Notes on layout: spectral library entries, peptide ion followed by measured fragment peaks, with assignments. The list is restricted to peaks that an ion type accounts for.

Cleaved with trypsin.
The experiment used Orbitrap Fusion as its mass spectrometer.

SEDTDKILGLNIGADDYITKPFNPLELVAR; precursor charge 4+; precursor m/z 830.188
1155.649;100 y10
1010.030;97 y18++
1186.595;36 b11
981.517;25 y17++
959.472;24 b9
946.002;24 y16++
1072.553;24 b10
797.486;22 y7
902.440;21 b8
749.444;19 y13++
1066.567;18 y19++
888.487;17 y15++
189.086;16 a2
1384.798;15 y12
200.138;15 int LN-CO
217.082;14 b2
692.900;13 y12++
642.377;12 y11++
587.351;12 y5
230.149;12 int TK
1123.585;12 y20++
593.803;10 b11++
1283.737;10 y11
789.364;10 b7
228.134;10 int LN
458.308;9 y4
1001.016;7 y18-H2O++
1034.546;7 y28+++
399.245;6 y7++
398.240;6 int LGLN
285.154;6 int GLN
911.527;6 y8
332.109;6 b3
536.779;5 b10++
Confidence: 99%

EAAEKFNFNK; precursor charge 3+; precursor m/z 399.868
129.102;100 y1-H2O
669.335;53 y5
454.735;46 y7-H2O++
499.259;43 y8++
120.081;38 F immonium
173.092;33 a2
183.076;24 b2-H2O
261.156;23 y2
522.267;22 y4
408.224;22 y3
147.113;20 y1
797.429;18 y6
463.740;17 y7++
390.706;16 y6-NH3++
201.087;16 b2
262.119;15 int FN
130.086;12 y1-NH3
652.309;12 y5-NH3
490.747;9 y8-NH3++
244.129;9 a3
780.399;7 y6-NH3
505.241;7 y4-NH3
115.087;7 int AA-CO
476.251;6 int AEKF
658.315;5 b6-H2O
391.202;5 y3-NH3
534.777;5 y9++
143.081;5 int AA
234.123;5 int FN-CO
390.213;4 y3-H2O
Confidence: 99%

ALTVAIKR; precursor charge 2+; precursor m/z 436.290
687.452;100 y6
157.134;82 a2
487.336;77 y4
344.230;51 y6++
586.404;49 y5
185.128;36 b2
427.285;28 prec-H2O++
175.119;27 y1
173.128;20 int TV-CO
268.166;19 b3-H2O
286.177;18 b3
416.299;17 y3
293.706;14 y5++
400.772;13 y7++
335.224;12 y6-H2O++
201.123;10 int TV
367.234;8 b4-H2O
391.766;7 y7-H2O++
303.214;7 y2
244.171;7 y4++
670.430;4 y6-NH3
183.113;4 int TV-H2O
215.139;3 int LT
470.309;2 y4-NH3
385.247;2 b4
Confidence: 99%